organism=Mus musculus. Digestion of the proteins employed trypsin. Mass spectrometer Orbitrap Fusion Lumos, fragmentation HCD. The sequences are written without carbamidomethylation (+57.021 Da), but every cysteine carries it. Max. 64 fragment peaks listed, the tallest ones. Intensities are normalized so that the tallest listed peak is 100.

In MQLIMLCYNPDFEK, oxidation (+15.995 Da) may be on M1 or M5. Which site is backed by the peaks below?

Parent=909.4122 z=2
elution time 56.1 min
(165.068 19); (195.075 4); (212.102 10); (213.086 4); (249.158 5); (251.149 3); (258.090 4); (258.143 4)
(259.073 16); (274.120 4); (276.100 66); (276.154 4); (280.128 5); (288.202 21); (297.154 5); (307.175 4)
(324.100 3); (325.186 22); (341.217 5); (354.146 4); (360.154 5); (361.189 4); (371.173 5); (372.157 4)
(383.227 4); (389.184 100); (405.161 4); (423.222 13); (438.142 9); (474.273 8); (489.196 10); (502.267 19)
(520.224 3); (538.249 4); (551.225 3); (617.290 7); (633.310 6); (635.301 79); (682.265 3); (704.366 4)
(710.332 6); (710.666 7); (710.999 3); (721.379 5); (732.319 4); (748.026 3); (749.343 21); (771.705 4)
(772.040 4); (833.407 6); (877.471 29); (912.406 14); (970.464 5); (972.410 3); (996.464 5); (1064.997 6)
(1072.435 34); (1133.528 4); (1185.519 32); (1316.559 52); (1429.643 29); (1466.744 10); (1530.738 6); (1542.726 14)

The peptide is M[+15.9949]QLIMLCYNPDFEK, with the modification on M1. b2 at 276.100, b3 at 389.184 and y10 at 1316.559 will fit M1 but will not fit M5.

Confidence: 99%
Annotated peaks:
b2-CH4SO 212.102
PD internal 213.086
b2-H2O 258.090
y2-H2O 258.143
b2-NH3 259.073
LC internal 274.120
b2 276.100
y2 276.154
CY internal 324.100
b3-CH4SO 325.186
PDF internal 360.154
a3 361.189
b3-H2O 371.173
b3-NH3 372.157
b3 389.184
MLC internal 405.161
y3 423.222
CYN internal 438.142
a4 474.273
PDFE internal 489.196
b4 502.267
y4 538.249
LCYN internal 551.225
y5-H2O 617.290
b5 633.310
y5 635.301
y6-NH3 732.319
y6 749.343
y7 912.406
y8 1072.435
y9 1185.519
y10 1316.559
y11 1429.643
y12 1542.726